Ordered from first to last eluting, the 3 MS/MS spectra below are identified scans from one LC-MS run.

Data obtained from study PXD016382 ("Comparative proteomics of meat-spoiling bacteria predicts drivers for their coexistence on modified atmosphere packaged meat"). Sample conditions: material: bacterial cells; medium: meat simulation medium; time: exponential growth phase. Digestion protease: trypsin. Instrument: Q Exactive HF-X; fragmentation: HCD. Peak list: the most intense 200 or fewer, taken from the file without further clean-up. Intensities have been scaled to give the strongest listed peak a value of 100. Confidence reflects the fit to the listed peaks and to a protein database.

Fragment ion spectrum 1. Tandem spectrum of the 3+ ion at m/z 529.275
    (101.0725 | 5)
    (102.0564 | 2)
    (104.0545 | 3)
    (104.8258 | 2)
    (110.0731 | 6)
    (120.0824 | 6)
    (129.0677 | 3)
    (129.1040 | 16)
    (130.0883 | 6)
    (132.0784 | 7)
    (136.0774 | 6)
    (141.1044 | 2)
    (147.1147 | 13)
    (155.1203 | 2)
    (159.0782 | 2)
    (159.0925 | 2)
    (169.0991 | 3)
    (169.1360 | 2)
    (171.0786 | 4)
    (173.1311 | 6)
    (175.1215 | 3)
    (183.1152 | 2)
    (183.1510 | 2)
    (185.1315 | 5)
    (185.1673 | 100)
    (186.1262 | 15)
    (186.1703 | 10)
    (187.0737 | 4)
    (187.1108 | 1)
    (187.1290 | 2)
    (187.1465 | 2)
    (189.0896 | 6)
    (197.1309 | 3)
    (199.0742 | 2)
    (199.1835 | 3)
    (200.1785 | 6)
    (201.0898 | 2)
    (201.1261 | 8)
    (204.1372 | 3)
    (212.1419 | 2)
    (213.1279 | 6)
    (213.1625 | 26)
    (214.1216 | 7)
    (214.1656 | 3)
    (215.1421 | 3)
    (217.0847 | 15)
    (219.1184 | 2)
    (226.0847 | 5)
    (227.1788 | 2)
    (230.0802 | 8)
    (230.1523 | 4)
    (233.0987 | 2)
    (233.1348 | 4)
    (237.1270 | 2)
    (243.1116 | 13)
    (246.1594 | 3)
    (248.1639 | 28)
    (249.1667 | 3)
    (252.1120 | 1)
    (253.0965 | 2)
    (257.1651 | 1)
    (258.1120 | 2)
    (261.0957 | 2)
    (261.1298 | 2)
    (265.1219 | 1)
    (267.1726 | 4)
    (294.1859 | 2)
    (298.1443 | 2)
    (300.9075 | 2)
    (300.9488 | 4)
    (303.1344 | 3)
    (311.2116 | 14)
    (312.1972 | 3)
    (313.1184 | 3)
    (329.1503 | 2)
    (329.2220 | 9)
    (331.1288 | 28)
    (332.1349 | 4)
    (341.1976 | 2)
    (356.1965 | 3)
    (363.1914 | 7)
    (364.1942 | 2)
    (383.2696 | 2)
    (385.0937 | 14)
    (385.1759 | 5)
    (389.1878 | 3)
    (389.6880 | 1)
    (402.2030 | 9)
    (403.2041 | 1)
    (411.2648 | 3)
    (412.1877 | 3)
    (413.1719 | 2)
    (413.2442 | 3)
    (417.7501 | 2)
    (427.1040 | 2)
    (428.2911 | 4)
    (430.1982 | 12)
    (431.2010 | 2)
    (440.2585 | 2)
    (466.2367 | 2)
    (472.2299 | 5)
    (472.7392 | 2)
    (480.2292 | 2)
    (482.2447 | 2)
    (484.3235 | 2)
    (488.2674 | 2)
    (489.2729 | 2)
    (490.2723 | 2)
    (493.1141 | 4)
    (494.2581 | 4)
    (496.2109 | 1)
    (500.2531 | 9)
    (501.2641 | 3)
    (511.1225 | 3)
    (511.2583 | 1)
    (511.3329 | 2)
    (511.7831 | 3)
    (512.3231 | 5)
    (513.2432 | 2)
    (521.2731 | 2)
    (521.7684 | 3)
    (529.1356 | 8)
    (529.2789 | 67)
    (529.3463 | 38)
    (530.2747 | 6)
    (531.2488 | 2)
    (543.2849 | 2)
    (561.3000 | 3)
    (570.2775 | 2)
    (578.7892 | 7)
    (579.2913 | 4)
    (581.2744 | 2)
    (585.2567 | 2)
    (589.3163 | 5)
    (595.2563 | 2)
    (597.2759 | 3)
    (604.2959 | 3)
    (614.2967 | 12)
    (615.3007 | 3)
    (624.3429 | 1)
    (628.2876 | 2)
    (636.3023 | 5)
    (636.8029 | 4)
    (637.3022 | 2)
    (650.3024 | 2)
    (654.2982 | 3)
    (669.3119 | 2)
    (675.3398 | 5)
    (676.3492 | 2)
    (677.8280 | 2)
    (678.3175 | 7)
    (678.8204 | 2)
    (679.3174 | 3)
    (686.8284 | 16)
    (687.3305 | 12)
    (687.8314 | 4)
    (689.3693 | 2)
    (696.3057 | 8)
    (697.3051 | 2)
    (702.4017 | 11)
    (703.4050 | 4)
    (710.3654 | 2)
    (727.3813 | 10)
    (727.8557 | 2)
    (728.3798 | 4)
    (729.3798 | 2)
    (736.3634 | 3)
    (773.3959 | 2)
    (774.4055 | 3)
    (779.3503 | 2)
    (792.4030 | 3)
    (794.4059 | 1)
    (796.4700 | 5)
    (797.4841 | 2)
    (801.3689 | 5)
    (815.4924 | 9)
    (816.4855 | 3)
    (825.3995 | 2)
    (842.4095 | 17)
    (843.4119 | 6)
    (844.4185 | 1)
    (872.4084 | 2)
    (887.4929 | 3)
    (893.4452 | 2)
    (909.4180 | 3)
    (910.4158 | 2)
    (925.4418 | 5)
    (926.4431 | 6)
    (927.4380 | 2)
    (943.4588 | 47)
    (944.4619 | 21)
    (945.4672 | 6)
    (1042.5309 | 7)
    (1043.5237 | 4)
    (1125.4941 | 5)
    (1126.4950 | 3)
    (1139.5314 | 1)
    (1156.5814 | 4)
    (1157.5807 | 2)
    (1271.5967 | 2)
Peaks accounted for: 147.1147 y1, 248.1639 y2, 363.1914 y3, 500.2531 y4, 614.2967 y5, 727.3813 y6, 842.4095 y7, 943.4588 y8, 472.2299 y8++, 1042.5309 y9, 521.7684 y9++, 1156.5814 y10, 578.7892 y10++, 1271.5967 y11, 636.3023 y11++, 686.8284 y12++, 736.3634 y13++, 213.1625 b2, 543.2849 b5, 129.1040 y1-H2O, 130.0883 y1-NH3, 230.1523 y2-H2O, 482.2447 y4-H2O, 597.2759 y5-NH3, 925.4418 y8-H2O, 570.2775 y10-NH3++, 677.8280 y12-H2O++, 678.3175 y12-NH3++, 727.8557 y13-NH3++, 624.3429 b6-H2O, 185.1673 a2, 173.1311 internal VT-CO, 183.1152 internal VT-H2O, 186.1262 internal NV-CO, 189.0896 internal TD-CO, 199.0742 internal TD-H2O, 201.1261 internal VT, 214.1216 internal NV, 217.0847 internal TD, 230.0802 internal DN, 252.1120 internal NH, 253.0965 internal HD, 313.1184 internal TDN-H2O, 329.1503 internal DNV, 331.1288 internal TDN, 430.1982 internal VTDN, 480.2292 internal DINH, 110.0731 H immonium, 186.1703 a2 13C, 214.1656 b2 13C, 249.1667 y2 13C, 332.1349 internal TDN 13C, 364.1942 y3 13C, 431.2010 internal VTDN 13C, 579.2913 y10++ 13C, 615.3007 y5 13C, 636.8029 y11++ 13C, 637.3022 y11++ 13C2, 678.8204 y12-NH3++ 13C, 679.3174 y12-NH3++ 13C2, 687.3305 y12++ 13C, 687.8314 y12++ 13C2, 728.3798 y6 13C, 729.3798 y6 13C2, 843.4119 y7 13C, 844.4185 y7 13C2, 926.4431 y8-H2O 13C, 927.4380 y8-H2O 13C2, 944.4619 y8 13C, 945.4672 y8 13C2, 1157.5807 y10 13C
Possible identities:
- LVTDNVTDINHDTK as its M+1 isotope - near certain
Precursor neutral mass: 1584.803 Da (M+1 peak)

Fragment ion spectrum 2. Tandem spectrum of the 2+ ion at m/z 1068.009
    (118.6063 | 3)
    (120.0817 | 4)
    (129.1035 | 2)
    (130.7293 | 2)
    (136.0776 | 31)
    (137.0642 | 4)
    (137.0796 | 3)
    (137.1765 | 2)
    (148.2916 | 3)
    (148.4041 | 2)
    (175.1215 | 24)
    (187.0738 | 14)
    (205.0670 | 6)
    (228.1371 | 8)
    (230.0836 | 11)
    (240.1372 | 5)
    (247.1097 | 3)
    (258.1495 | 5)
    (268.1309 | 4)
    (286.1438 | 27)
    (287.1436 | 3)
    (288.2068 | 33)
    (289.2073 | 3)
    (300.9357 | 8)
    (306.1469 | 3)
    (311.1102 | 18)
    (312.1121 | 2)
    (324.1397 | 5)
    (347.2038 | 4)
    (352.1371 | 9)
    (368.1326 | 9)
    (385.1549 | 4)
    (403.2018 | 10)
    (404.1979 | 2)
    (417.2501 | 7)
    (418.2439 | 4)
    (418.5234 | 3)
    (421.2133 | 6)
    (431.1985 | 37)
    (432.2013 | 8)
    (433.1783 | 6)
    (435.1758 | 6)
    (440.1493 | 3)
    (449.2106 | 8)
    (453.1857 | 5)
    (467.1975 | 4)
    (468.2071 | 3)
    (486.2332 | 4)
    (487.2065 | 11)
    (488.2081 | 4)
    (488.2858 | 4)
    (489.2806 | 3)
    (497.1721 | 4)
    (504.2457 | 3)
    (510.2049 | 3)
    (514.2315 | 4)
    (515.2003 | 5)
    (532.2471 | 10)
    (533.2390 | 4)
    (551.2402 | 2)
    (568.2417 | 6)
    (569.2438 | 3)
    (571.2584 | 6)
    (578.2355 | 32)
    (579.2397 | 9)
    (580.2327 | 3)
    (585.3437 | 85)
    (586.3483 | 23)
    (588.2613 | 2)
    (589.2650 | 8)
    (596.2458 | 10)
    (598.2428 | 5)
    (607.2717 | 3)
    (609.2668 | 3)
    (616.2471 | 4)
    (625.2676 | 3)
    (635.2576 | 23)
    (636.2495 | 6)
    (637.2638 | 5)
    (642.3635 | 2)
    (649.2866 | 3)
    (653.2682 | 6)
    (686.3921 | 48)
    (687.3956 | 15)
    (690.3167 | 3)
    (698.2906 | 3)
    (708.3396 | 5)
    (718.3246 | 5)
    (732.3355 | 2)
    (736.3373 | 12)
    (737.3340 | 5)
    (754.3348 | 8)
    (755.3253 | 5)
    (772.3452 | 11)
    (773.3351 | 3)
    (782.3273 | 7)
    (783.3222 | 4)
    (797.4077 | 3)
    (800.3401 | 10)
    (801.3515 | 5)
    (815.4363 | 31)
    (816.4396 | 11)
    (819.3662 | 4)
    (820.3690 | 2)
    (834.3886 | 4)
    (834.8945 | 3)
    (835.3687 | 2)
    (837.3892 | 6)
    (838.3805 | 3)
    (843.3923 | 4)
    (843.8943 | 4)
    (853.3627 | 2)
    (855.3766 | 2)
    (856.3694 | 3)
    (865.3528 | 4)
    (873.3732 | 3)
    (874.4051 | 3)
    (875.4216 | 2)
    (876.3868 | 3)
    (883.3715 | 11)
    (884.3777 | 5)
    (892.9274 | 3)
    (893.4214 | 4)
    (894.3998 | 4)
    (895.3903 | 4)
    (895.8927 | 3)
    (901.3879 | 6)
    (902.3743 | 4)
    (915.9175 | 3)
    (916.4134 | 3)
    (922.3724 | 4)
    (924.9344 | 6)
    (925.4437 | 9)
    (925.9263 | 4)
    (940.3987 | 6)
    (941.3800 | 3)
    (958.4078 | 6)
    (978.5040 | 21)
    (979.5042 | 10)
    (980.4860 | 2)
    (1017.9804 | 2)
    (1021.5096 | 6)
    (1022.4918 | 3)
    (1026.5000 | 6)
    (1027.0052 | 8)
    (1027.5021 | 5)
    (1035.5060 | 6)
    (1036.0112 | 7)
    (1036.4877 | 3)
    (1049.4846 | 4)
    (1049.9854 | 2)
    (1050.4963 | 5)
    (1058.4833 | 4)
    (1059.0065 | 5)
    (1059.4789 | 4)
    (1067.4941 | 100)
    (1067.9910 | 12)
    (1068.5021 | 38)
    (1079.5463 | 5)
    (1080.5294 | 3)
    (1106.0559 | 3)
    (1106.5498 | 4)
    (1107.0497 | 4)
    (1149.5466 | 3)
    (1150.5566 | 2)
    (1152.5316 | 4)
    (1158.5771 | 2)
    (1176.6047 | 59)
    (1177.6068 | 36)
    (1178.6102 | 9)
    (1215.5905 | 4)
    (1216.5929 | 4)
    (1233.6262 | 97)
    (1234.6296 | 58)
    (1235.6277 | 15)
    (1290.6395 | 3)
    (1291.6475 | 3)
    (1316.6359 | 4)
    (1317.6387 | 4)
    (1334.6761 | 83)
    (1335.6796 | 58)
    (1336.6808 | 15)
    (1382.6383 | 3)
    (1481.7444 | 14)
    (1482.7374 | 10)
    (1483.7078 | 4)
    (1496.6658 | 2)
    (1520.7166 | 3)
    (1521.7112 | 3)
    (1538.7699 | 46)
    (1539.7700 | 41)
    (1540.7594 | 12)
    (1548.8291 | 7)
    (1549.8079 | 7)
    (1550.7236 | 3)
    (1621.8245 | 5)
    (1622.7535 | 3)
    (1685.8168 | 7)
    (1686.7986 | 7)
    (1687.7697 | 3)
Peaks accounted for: 175.1215 y1, 288.2068 y2, 417.2501 y3, 488.2858 y4, 585.3437 y5, 686.3921 y6, 815.4363 y7, 978.5040 y8, 1079.5463 y9, 1176.6047 y10, 1233.6262 y11, 1334.6761 y12, 1481.7444 y13, 1538.7699 y14, 1685.8168 y15, 924.9344 y16++, 187.0738 b2, 286.1438 b3, 449.2106 b4, 596.2458 b5, 653.2682 b6, 800.3401 b7, 901.3879 b8, 958.4078 b9, 1317.6387 y12-NH3, 268.1309 b3-H2O, 431.1985 b4-H2O, 532.2471 b5-CH4SO, 578.2355 b5-H2O, 589.2650 b6-CH4SO, 635.2576 b6-H2O, 736.3373 b7-CH4SO, 782.3273 b7-H2O, 837.3892 b8-CH4SO, 883.3715 b8-H2O, 940.3987 b9-H2O, 258.1495 a3, 421.2133 a4, 772.3452 a7, 1035.5060 prec-CH4SO++, 205.0670 internal M[Oxidation]G, 306.1469 internal GFT, 311.1102 internal YM[Oxidation], 352.1371 internal M[Oxidation]GF, 368.1326 internal YM[Oxidation]G, 403.2018 internal FTGP, 453.1857 internal M[Oxidation]GFT, 515.2003 internal YM[Oxidation]GF, 120.0817 F immonium, 136.0776 Y immonium, 137.0796 Y immonium 13C, 289.2073 y2 13C, 312.1121 internal YM[Oxidation] 13C, 432.2013 b4-H2O 13C, 579.2397 b5-H2O 13C, 586.3483 y5 13C, 687.3956 y6 13C, 737.3340 b7-CH4SO 13C, 816.4396 y7 13C, 884.3777 b8-H2O 13C, 925.4437 y16++ 13C, 979.5042 y8 13C, 1036.0112 prec-CH4SO++ 13C, 1177.6068 y10 13C, 1178.6102 y10 13C2, 1234.6296 y11 13C, 1235.6277 y11 13C2, 1335.6796 y12 13C, 1336.6808 y12 13C2, 1482.7374 y13 13C, 1539.7700 y14 13C
Possible identities:
- EGVYM[Oxidation]GFTGPTYETPAEIR as its M+1 isotope - near certain
Precursor neutral mass: 2134.003 Da (M+1 peak)

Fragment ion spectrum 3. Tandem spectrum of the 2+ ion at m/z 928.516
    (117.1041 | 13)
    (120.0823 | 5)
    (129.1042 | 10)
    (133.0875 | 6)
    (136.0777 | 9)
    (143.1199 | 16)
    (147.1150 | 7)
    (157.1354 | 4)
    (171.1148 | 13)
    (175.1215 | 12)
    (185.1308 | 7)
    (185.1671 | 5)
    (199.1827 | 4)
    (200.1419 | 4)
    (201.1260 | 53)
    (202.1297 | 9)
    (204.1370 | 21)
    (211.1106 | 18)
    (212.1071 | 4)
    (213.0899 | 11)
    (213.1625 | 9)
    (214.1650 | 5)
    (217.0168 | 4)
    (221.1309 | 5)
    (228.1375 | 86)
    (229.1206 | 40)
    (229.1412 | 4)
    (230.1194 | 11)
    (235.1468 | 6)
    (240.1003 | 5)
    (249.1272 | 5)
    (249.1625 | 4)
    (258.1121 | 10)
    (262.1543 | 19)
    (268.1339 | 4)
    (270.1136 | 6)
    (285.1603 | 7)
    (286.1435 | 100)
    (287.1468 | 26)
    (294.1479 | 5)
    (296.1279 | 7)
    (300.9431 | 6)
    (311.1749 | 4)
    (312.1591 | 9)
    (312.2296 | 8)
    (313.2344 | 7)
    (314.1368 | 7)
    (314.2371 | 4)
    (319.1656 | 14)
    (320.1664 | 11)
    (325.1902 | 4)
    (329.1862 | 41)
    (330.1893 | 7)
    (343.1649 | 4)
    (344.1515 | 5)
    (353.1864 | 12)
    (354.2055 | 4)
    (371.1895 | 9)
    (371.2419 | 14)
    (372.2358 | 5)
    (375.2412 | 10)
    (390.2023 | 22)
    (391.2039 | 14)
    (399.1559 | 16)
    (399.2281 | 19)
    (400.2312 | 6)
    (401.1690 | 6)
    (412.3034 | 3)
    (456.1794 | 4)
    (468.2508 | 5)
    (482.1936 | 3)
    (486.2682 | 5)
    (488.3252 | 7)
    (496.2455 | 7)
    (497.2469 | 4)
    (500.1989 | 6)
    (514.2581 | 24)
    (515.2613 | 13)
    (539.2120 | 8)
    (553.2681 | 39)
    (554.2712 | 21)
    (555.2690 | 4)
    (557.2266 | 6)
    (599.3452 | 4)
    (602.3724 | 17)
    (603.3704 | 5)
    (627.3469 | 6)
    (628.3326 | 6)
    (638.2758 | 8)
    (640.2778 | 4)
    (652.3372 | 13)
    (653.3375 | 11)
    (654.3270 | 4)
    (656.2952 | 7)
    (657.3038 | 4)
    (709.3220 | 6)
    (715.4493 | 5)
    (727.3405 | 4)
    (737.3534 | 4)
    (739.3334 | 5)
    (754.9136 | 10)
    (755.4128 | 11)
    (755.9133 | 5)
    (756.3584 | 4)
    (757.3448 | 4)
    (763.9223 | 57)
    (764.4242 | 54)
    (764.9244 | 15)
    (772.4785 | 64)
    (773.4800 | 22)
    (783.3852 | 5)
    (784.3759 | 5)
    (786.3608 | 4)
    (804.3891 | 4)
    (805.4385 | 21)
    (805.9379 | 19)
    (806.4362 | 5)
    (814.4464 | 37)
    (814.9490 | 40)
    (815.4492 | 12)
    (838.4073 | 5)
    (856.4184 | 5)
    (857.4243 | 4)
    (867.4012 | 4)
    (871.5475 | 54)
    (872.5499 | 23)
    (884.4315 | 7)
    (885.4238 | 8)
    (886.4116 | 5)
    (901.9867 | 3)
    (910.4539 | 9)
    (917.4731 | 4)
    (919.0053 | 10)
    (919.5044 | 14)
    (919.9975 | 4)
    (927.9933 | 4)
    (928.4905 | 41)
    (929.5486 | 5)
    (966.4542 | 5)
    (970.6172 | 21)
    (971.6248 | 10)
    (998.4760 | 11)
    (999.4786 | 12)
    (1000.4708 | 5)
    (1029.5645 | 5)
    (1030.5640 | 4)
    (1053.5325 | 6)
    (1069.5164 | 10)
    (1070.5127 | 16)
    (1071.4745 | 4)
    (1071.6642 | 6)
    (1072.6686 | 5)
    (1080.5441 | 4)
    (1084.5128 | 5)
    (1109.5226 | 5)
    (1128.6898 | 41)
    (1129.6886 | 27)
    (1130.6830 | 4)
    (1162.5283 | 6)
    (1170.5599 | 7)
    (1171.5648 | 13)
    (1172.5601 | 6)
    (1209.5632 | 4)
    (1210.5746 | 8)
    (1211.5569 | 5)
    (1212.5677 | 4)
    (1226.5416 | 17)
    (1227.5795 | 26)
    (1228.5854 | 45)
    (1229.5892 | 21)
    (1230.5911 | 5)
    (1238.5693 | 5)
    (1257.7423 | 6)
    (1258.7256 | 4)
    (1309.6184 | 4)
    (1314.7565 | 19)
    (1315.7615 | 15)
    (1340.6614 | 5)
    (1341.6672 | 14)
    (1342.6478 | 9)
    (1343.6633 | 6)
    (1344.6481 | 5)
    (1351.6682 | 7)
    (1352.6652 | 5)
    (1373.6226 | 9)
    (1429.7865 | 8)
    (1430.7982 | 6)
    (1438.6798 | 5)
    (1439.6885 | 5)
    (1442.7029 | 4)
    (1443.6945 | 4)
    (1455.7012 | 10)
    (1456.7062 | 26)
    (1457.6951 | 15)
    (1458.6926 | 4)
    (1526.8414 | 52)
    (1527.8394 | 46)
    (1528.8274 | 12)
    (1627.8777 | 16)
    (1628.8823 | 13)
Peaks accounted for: 175.1215 y1, 262.1543 y2, 375.2412 y3, 488.3252 y4, 602.3724 y5, 715.4493 y6, 772.4785 y7, 871.5475 y8, 970.6172 y9, 1071.6642 y10, 1128.6898 y11, 1257.7423 y12, 1314.7565 y13, 1429.7865 y14, 1526.8414 y15, 763.9223 y15++, 1627.8777 y16, 814.4464 y16++, 228.1375 b2, 329.1862 b3, 727.3405 b7, 754.9136 y15-H2O++, 755.4128 y15-NH3++, 805.4385 y16-H2O++, 211.1106 b2-NH3, 311.1749 b3-H2O, 312.1591 b3-NH3, 709.3220 b7-H2O, 867.4012 b9-H2O, 200.1419 a2, 919.0053 prec-H2O++, 919.5044 prec-NH3++, 143.1199 internal GL-CO, 171.1148 internal GL, 201.1260 internal TV, 213.0899 internal PD, 270.1136 internal PDG, 285.1603 internal GLN, 296.1279 internal TPD-H2O, 314.1368 internal TPD, 399.1559 internal PDGE, 456.1794 internal PDGEG, 557.2266 internal PDGEGT, 202.1297 internal TV 13C, 229.1412 b2 13C, 330.1893 b3 13C, 603.3704 y5 13C, 755.9133 y15-NH3++ 13C, 764.4242 y15++ 13C, 764.9244 y15++ 13C2, 773.4800 y7 13C, 805.9379 y16-H2O++ 13C, 806.4362 y16-H2O++ 13C2, 814.9490 y16++ 13C, 815.4492 y16++ 13C2, 872.5499 y8 13C, 971.6248 y9 13C, 1072.6686 y10 13C, 1129.6886 y11 13C, 1130.6830 y11 13C2, 1315.7615 y13 13C, 1430.7982 y14 13C, 1527.8394 y15 13C, 1628.8823 y16 13C
Possible identities:
- VQTPDGEGTVVGLNLLSR as its M+1 isotope - near certain
Precursor neutral mass: 1855.017 Da (M+1 peak)